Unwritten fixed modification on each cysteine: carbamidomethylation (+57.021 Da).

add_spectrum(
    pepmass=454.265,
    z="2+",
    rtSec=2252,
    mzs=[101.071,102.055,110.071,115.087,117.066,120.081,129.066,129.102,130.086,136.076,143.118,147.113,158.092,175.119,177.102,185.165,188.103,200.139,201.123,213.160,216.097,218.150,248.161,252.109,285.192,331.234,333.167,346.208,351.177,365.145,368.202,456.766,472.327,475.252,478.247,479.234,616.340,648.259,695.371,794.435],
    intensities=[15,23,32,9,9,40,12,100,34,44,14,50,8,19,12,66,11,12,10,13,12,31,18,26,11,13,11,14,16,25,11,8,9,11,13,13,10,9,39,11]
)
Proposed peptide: LVNSYIAK
Est. probability: 0.99
Modifications: none; Formula: C42H70N10O12; Intensity explained: 53%; Bonds covered: 5 of 7; Source protein: Uncharacterized protein (D9Q98_000482, A0A9D4Z1L5); Location: 159-166; Taxon: Chlorella vulgaris; Order not shown by the fragments: N3-Y5
Explained peaks: 147.113 [y1 +K]; 218.150 [y2 +A]; 331.234 [y3 +I]; 695.371 [y6 +NSY]; 794.435 [y7 +V]; 213.160 [b2 +LV]; 129.102 [y1-H2O]; 130.086 [y1-NH3]; 200.139 [y2-H2O]; 201.123 [y2-NH3]; 185.165 [a2]; 365.145 [internal NSY]; 136.076 [immonium Y]

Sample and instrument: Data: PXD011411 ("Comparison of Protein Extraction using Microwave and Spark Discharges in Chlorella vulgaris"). This one is from Chlorella vulgaris. Conditions of this sample: material: whole cells; treatment: spark discharge; extract: pellet; time: directly processed. For digestion, trypsin was used. MS instrument: Q Exactive | fragmentation: HCD.